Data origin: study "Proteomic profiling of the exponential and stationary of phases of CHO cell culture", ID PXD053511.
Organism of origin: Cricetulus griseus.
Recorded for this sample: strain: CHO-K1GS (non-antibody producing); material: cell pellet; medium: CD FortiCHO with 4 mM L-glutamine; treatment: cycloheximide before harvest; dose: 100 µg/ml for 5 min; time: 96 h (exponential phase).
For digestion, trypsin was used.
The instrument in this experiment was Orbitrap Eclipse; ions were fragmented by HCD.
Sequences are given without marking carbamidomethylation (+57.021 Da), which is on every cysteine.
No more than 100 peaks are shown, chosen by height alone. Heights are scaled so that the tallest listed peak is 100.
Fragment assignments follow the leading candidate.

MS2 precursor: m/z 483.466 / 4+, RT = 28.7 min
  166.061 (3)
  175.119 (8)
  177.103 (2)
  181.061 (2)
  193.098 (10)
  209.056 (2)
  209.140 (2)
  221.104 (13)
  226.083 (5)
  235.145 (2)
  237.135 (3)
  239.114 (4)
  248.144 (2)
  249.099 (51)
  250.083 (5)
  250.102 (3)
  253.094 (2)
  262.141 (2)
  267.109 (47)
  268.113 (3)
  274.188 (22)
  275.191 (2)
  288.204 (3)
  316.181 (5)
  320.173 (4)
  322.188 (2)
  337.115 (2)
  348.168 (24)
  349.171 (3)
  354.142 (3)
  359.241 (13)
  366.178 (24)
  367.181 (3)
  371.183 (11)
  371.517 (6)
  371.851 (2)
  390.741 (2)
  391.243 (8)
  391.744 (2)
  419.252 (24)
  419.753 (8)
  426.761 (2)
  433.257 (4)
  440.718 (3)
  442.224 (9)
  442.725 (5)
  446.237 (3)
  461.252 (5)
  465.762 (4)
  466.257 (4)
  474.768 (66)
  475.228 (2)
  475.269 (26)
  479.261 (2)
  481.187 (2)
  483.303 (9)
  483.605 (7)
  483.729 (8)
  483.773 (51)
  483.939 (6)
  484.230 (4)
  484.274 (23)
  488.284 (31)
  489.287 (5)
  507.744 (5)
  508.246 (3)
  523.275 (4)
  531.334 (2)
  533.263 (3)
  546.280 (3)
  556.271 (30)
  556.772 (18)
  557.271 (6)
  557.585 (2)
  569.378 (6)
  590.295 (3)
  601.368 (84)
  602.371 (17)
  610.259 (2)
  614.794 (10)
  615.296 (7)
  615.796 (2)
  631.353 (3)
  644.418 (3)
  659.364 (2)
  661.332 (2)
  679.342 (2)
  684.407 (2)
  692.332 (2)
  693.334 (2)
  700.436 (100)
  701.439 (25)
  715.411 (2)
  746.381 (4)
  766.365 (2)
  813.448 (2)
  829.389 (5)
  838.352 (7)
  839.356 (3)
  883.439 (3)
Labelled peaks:
ion	m/z
y1 +R	175.119
y2 +V	274.188
y4 +GD	446.237
y6 +GK	631.353
y6(2+)	316.181
y7 +D	746.381
y8 +H	883.439
y8(2+)	442.224
y9(2+) +M	507.744
y10(2+) +P	556.271
y10(3+)	371.183
b2-H2O	226.083
b3-H2O	354.142
y2 M+1	275.191
y10(3+) M+1	371.517
y10(3+) M+2	371.851
y8(2+) M+1	442.725
y9(2+) M+1	508.246
y10(2+) M+1	556.772
y10(2+) M+2	557.271
First choice: ENQEDGFPMHDGKGDVR (0.99)
Modified residues: none
Calculated monoisotopic mass: 1929.8275 Da
Observed mass: 1929.835 Da
Probable second peptide in the scan: EHVIEALR (2+, m/z 483.77): b2 267.109, y2 288.204, y3 359.241, b3 366.178, b4 479.261, y4 488.284, y5 601.368, b6 679.342, y6 700.436